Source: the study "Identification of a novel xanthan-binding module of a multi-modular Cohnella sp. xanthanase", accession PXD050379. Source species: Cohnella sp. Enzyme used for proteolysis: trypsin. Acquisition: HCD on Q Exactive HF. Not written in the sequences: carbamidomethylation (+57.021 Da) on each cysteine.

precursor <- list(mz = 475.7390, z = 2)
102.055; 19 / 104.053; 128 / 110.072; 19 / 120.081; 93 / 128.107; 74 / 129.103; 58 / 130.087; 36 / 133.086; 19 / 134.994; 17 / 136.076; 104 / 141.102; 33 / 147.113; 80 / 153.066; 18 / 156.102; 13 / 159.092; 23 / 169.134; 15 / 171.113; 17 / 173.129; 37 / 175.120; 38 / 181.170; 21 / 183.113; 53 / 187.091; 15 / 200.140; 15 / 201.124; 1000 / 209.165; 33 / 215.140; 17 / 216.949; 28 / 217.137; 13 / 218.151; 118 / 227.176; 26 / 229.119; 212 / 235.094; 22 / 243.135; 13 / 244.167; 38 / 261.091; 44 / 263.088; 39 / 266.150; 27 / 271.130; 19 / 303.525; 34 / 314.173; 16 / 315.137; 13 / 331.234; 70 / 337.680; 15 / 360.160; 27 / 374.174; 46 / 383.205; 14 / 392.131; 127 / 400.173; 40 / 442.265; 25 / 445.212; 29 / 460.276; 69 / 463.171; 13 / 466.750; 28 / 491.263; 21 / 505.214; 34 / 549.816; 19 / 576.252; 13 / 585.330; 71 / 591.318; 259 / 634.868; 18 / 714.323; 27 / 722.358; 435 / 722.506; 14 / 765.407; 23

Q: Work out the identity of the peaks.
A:
m/z 147.113: y1 +K
m/z 218.151: y2 +A
m/z 331.234: y3 +I
m/z 460.276: y4 +E
m/z 591.318: y5 +M
m/z 722.358: y6 +M
m/z 229.119: b2 +DL
m/z 360.160: b3 +M
m/z 129.103: y1-H2O
m/z 130.087: y1-NH3
m/z 200.140: y2-H2O
m/z 442.265: y4-H2O
m/z 201.124: a2
m/z 215.140: EI-CO internal
m/z 235.094: MM-CO internal
m/z 243.135: EI internal
m/z 261.091: ME internal
m/z 263.088: MM internal
m/z 314.173: EIA internal
m/z 374.174: MEI internal
m/z 392.131: MME internal
m/z 445.212: MEIA internal
m/z 505.214: LMME internal
m/z 102.055: Imm-E
m/z 104.053: Imm-M

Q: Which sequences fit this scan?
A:
1. DLMMEIAK (99%)

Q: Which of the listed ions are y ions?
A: y1, y2, y3, y4, y5 and y6.

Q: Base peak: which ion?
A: m/z 201.124 is a2: the first 2 residues (DL), charge 1+, minus CO.